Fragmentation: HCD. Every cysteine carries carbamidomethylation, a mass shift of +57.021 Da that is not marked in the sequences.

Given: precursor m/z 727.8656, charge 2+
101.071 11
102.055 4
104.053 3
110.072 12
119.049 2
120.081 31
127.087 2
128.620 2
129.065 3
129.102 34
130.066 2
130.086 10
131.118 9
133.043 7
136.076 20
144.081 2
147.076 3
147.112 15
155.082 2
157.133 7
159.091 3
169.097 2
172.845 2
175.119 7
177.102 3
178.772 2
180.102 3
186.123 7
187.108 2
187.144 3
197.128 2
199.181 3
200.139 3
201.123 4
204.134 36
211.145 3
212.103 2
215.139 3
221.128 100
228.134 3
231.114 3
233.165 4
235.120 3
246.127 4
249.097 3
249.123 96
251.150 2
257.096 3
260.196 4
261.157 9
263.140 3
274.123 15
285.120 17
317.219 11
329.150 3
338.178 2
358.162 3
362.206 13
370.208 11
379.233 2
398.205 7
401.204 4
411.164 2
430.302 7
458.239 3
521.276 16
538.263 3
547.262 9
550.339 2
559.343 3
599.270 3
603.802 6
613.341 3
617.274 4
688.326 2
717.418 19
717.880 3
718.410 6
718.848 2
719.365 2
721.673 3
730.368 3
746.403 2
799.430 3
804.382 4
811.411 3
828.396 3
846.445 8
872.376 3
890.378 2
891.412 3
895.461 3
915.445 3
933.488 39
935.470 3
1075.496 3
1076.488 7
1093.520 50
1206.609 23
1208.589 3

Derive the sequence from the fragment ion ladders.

A neutral mass of 1453.717 Da follows from the precursor at m/z 727.8656 with charge 2+.

Stepping through the y ions from the C-terminus, beginning from water plus a proton (19.018):
y1 147.112: +128.094 = K
y2 204.134: +57.022 = G
y3 317.219: +113.085 = L/I
y4 430.302: +113.083 = L/I
y5 559.343: +129.041 = E
y7 717.418: +158.075 = a mass that would fit A + S, or G + T
y8 846.445: +129.027 = E
y9 933.488: +87.043 = S
y10 1093.520: +160.032 = C(+57.02)
y11 1206.609: +113.089 = L/I
End of the y ladder to MH+: 248.11 = a mass that would fit F + T

Reading the b ions from the N-terminus, with a proton (1.007) as the start:
b2 249.123: +248.116 = a mass that would fit F + T
b3 362.206: +113.083 = L/I

Result: [gap 248.116]LCSE[gap 158.075]ELLGK, incomplete where a mass is shown. L is written for L/I.

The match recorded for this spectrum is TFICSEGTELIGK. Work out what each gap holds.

TF accounts for the 248.116 gap (calc. 248.116).
GT accounts for the 158.075 gap (calc. 158.069).
Whole peptide: calculated 1453.712 Da, measured 1453.717.

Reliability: almost certain, 99%
Fragment assignments:
- 221.128: a2
- 249.123: b2
- 1093.520: y10
- 933.488: y9
- 204.134: y2
- 129.102: y1-H2O
- 120.081: Imm-F
- 1206.609: y11
- 717.418: y7
- 147.112: y1
- 274.123: IC internal
- 362.206: b3
- 317.219: y3
- 130.086: y1-NH3
- 547.262: y10++
- 261.157: FI internal
- 846.445: y8
- 1076.488: y10-NH3
- 133.043: Imm-C(cam)
- 186.123: y2-H2O
- 430.302: y4
- 603.802: y11++
- 401.204: GTEL internal
- 102.055: Imm-E
- 233.165: FI-CO internal
- 246.127: IC-CO internal
- 231.114: b2-H2O
- 1075.496: y10-H2O
- 538.263: y10-H2O++
- 559.343: y5
- 458.239: y9-H2O++
- 187.108: y2-NH3
- 718.848: precursor-H2O++